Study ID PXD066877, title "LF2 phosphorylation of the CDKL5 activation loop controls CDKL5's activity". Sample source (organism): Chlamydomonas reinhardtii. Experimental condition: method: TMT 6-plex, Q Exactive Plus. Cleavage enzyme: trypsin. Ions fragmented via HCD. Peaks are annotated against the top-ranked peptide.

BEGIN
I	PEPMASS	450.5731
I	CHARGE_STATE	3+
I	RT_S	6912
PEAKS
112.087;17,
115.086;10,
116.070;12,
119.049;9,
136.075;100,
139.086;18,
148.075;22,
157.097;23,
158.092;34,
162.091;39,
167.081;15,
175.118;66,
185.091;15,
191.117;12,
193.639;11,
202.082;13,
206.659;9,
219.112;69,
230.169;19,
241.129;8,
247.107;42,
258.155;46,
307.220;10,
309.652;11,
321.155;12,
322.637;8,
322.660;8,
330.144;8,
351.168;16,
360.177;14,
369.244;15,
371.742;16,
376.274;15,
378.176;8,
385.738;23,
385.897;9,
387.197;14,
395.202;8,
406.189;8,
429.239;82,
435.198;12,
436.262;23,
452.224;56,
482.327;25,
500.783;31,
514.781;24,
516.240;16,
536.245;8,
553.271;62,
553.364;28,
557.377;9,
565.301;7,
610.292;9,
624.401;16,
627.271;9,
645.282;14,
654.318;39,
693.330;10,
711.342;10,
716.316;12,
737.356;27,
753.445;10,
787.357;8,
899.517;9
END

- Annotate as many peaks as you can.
  112.087 = imm. R-NH3, 158.092 = y1-NH3, 175.118 = y1, 193.639 = b1++, 230.169 = tag ion, 258.155 = y2-CH4SO, 385.738 = b5++, 387.197 = y3-CH4SO, 429.239 = precursor-CH4SO+++, 482.327 = b2-NH3, 514.781 = b7++, 516.240 = y4-CH4SO, 553.364 = b3-NH3, 624.401 = b4-NH3, 645.282 = y5-CH4SO, 716.316 = y6-CH4SO, 753.445 = b5-NH3, 787.357 = y7-CH4SO, 899.517 = b6

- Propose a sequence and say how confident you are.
  (tmt)-RLAAEEEM(ox)R [99%]